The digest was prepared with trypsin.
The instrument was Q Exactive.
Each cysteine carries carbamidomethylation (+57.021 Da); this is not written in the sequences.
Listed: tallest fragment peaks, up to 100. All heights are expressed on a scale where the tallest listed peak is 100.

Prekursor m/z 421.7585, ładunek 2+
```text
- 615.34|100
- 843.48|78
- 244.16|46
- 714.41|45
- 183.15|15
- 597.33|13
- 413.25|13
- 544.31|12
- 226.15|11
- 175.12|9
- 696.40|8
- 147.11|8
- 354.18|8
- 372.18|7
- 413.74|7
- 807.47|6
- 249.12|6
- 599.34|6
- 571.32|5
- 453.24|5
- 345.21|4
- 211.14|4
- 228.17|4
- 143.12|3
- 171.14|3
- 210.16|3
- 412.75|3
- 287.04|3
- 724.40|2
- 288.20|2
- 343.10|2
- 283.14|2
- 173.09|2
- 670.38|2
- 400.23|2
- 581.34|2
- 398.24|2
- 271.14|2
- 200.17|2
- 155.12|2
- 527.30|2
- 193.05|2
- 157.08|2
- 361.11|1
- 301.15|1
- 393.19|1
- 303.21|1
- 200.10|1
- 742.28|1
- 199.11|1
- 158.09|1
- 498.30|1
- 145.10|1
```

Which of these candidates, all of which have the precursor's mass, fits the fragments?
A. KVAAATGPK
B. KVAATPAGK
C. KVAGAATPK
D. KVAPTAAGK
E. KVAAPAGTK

Best fit: C
Matched ions (b and y): 8 for A, 6 for B, 10 for C, 6 for D and 6 for E.

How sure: very strong
Interpreted peaks: 145.10 int. AT-CO, 147.11 y1, 173.09 int. AT, 199.11 int. TP, 200.10 int. AGA, 200.17 a2, 210.16 b2-H2O, 211.14 b2-NH3, 226.15 y2-H2O, 228.17 b2, 244.16 y2, 271.14 int. AGAA, 301.15 int. GAAT, 345.21 y3, 398.24 y4-H2O, 412.75 precursor-H2O++, 498.30 b6, 544.31 y6, 581.34 b7-H2O, 597.33 y7-H2O, 599.34 b7, 615.34 y7, 696.40 b8, 714.41 y8